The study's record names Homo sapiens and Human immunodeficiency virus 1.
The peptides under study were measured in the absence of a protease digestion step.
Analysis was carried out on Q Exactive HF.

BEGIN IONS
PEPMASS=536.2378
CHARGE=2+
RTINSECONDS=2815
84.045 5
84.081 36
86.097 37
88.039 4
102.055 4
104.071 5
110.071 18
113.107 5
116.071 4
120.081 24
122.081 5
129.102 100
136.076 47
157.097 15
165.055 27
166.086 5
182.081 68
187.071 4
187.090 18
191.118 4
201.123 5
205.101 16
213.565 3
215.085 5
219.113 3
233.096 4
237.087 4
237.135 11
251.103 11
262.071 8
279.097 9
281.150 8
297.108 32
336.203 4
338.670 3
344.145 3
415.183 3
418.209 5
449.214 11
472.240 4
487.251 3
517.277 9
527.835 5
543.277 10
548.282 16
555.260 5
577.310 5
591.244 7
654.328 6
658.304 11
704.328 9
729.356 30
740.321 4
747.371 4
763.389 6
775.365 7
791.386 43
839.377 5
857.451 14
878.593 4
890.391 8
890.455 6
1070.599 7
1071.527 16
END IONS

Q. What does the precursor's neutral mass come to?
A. Evaluating 2 × (m/z − 1.00728) gives 1070.461 Da.

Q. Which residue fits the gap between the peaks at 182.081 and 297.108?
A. Gap 115.027: aspartate (D), residue mass 115.027.

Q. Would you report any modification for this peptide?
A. Modifications to report: none.

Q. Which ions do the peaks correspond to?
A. y1 at 182.081 | y2 at 297.108 | y7 at 839.377 | b2 at 233.096 | b5 at 591.244 | b6 at 704.328 | b7 at 775.365 | b8 at 890.391 | y2-H2O at 279.097 | b2-H2O at 215.085 | a2 at 205.101 | a7 at 747.371 | internal DDL at 344.145 | internal DDLA at 415.183 | internal KDDL at 472.240 | imm K-NH3 at 84.081 | imm L/I at 86.097 | imm D at 88.039 | imm Y at 136.076

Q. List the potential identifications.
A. TMKDDLADY - 0.99

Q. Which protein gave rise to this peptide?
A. Eukaryotic translation initiation factor 3 subunit J (EIF3J, O75822, Homo sapiens), residues 235 to 243.

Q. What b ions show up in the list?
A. b2, b5, b6, b7 and b8.